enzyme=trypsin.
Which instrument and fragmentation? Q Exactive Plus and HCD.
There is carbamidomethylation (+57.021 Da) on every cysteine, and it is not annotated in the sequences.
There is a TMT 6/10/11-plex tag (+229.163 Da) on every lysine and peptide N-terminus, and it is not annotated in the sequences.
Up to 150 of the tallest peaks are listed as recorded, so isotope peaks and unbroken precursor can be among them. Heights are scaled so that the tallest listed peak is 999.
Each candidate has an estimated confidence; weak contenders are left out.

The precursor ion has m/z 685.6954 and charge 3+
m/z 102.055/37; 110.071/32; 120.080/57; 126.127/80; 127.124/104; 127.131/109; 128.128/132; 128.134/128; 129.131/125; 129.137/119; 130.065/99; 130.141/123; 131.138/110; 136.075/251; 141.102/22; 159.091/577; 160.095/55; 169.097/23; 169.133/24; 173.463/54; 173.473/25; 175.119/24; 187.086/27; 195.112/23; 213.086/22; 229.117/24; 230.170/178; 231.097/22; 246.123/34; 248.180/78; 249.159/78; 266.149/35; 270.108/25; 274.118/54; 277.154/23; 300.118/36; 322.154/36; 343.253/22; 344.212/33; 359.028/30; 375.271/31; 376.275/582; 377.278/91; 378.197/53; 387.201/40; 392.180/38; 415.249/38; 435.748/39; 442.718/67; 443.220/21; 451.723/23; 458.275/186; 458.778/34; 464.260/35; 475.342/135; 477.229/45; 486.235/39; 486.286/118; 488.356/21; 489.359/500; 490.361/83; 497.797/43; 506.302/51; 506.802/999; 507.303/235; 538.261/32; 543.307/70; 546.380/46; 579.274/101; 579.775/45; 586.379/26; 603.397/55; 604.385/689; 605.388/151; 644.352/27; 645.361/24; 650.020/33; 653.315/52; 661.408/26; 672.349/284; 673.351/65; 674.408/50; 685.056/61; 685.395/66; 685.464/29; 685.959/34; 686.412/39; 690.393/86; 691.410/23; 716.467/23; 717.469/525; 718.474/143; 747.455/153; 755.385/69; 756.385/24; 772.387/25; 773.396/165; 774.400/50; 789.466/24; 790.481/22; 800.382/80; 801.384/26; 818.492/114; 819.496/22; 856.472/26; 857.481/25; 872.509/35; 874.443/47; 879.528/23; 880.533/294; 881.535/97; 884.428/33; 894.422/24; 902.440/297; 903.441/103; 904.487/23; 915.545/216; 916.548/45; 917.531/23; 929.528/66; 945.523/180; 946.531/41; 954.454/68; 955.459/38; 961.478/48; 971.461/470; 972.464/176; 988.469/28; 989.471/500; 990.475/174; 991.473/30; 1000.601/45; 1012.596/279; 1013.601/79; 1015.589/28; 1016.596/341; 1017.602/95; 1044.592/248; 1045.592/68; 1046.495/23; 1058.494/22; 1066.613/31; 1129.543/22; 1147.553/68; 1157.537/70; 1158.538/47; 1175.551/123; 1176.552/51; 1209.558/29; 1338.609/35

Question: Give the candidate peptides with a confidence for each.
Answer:
#1 NAAGETESWYIDLK, probability 99%

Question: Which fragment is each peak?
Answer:
376.275: y1
489.359: y2
604.385: y3
717.469: y4
880.533: y5
1066.613: y6
344.212: b1
415.249: b2
486.286: b3
543.307: b4
672.349: b5
773.396: b6
902.440: b7
989.471: b8
1175.551: b9
1338.609: b10
586.379: y3-H2O
755.385: b6-H2O
884.428: b7-H2O
971.461: b8-H2O
1157.537: b9-H2O
644.352: a5
874.443: a7
961.478: a8
1147.553: a9
213.086: internal ET-H2O
229.117: internal ID
231.097: internal ET
246.123: internal SW-CO
249.159: internal YI-CO
274.118: internal SW
277.154: internal YI
392.180: internal YID
102.055: E immonium
136.075: Y immonium
159.091: W immonium
230.170: intact tag
126.127: reporter ion
127.124: reporter ion
127.131: reporter ion
128.128: reporter ion
128.134: reporter ion
129.131: reporter ion
129.137: reporter ion
130.141: reporter ion
131.138: reporter ion
160.095: W immonium+i
377.278: y1+i
490.361: y2+i
605.388: y3+i
645.361: a5+i
673.351: b5+i
718.474: y4+i
756.385: b6-H2O+i
774.400: b6+i
881.535: y5+i
903.441: b7+i
972.464: b8-H2O+i
990.475: b8+i
991.473: b8+2i
1158.538: b9-H2O+i
1176.552: b9+i

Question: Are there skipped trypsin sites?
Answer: The peptide contains none.

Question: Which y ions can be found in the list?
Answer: y1, y2, y3, y4, y5 and y6.